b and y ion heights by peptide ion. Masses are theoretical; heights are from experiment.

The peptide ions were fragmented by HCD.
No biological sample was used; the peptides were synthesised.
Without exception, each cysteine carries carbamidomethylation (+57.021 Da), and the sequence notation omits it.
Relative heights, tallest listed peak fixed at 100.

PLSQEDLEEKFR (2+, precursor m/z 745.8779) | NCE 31
175.119 16 y1
211.144 41 b2
298.176 18 b3
322.187 11 y2
426.235 8 b4
450.282 14 y3
533.264 3 y8^2
555.277 8 b5
579.325 19 y4
597.293 5 y9^2
640.810 66 y10^2
670.304 11 b6
697.352 27 y11^2
708.367 20 y5
821.452 31 y6
912.431 3 b8
936.479 37 y7
1041.474 2 b9
1065.521 40 y8
1169.568 2 b10
1193.580 23 y9
1280.612 100 y10
1316.637 2 b11
1393.696 16 y11

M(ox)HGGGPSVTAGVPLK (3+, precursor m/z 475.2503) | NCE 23
147.113 6 y1
260.197 2 y2
277.113 5 b6^2
285.102 5 b2
292.692 5 y6^2
320.629 9 b7^2
343.216 43 y7^2
357.250 47 y3
370.163 8 b8^2
392.750 3 y8^2
420.687 25 b9^2
456.166 11 b5
456.318 3 y4
484.716 5 b11^2
513.340 89 y5
584.377 72 y6
640.251 44 b7
685.424 100 y7
739.319 39 b8
784.493 7 y8
871.525 2 y9

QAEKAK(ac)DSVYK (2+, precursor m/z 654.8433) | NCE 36
147.113 62 y1
200.103 17 b2
310.176 100 y2
329.146 10 b3
409.245 5 y3
490.774 15 y8^2
496.277 33 y4
528.278 10 b5
555.295 6 y9^2
590.814 7 y10^2
611.304 19 y5
698.383 5 b6
781.409 27 y6
813.410 4 b7
852.446 51 y7
900.442 2 b8
980.541 21 y8
999.511 5 b9
1109.584 20 y9
1162.574 2 b10
1180.621 6 y10